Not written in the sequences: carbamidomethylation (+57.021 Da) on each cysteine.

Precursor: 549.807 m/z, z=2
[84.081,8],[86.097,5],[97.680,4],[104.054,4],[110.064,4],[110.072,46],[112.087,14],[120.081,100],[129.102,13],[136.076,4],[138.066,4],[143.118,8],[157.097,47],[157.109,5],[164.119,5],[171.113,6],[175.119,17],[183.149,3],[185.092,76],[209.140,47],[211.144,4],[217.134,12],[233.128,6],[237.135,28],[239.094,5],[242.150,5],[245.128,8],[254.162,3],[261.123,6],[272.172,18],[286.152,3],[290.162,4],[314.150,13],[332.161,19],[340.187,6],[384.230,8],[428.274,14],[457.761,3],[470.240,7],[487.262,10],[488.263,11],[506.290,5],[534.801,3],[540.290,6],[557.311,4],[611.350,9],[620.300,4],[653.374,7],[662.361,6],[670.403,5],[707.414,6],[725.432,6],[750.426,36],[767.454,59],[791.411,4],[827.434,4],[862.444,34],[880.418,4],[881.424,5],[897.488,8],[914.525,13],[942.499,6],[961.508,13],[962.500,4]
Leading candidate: SPFPLERPR
Estimated confidence: 99%
Alternatives: none in contention
Molecular formula: C50H79N15O13; Theoretical neutral mass: 1097.5982 Da; Cleavages seen: 8 of 8; Source protein: Uncharacterized protein (LtaPh_1301300, A0A640KC34); Taxon: Leishmania tarentolae; Precursor neutral mass: 1097.599 Da; Stretches of unproven order: none
Assignments: y1 = 175.119, y2 = 272.172, y3 = 428.274, y4 = 557.311, y5 = 670.403, y6 = 767.454, y6²⁺ = 384.230, y7 = 914.525, y7²⁺ = 457.761, y8²⁺ = 506.290, b2 = 185.092, b3 = 332.161, b7 = 827.434, y1-H2O = 157.109, y2-H2O = 254.162, y4-NH3 = 540.290, y5-NH3 = 653.374, y6-NH3 = 750.426, y7-NH3 = 897.488, b3-H2O = 314.150, a2 = 157.097, internal PL-CO = 183.149, internal PL = 211.144, internal PF-CO = 217.134, internal PF = 245.128, internal ER = 286.152, internal PLE = 340.187, L/I immonium = 86.097, R-NH3 immonium = 112.087, F immonium = 120.081
Looks chimeric with: HVAESLWTR (2+, m/z 549.79): b2 = 237.135, y5 = 662.361, y6 = 791.411, y7 = 862.444, y8 = 961.508

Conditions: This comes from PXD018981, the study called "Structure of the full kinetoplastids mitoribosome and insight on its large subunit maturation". Organisms in this study: Leishmania tarentolae and Trypanosoma cruzi cruzi. Protein digestion was performed with trypsin. For these measurements the instrument was Q Exactive.